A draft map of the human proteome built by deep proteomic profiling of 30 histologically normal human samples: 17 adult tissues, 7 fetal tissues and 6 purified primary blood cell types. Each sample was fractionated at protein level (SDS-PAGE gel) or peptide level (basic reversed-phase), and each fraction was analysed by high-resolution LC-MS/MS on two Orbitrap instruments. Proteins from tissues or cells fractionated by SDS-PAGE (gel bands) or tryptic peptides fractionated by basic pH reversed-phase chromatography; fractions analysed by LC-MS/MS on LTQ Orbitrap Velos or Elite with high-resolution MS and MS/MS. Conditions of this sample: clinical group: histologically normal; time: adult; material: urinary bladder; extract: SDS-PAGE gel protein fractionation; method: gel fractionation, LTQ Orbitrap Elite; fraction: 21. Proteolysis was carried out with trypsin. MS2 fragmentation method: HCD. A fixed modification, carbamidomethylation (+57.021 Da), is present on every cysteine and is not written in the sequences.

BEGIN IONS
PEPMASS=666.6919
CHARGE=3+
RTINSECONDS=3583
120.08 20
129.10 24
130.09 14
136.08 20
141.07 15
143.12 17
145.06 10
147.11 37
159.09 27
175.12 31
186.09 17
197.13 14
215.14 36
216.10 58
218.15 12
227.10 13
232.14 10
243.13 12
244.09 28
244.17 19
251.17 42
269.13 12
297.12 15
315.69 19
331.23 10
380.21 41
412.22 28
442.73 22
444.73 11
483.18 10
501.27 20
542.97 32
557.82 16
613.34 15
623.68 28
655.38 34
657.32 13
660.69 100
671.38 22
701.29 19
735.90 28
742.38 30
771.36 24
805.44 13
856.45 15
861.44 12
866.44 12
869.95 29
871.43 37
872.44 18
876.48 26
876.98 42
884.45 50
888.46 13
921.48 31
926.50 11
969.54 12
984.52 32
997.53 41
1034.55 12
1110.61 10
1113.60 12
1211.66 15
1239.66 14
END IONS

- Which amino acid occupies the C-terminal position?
  The residue is arginine (R).

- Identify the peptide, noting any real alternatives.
  ELERENLLLEEELRGR
Est. probability: 99%

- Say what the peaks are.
  175.12,y1
232.14,y2
251.17,y4^2
315.69,y5^2
380.21,y6^2
888.46,y7
444.73,y7^2
501.27,y8^2
557.82,y9^2
671.38,y11^2
735.90,y12^2
542.97,y13^3
623.68,y15^3
243.13,b2
657.32,b5
771.36,b6
884.45,b7
442.73,b7^2
997.53,b8
1110.61,b9
1239.66,b10
613.34,y5-NH3
742.38,y6-NH3
871.43,y7-NH3
984.52,y8-NH3
805.44,y13-NH3^2
869.95,y14-NH3^2
926.50,y15-NH3^2
866.44,b7-H2O
215.14,a2
856.45,a7
969.54,a8
1211.66,a10
660.69,prec-H2O^3
216.10,internal EN-CO
244.09,internal EN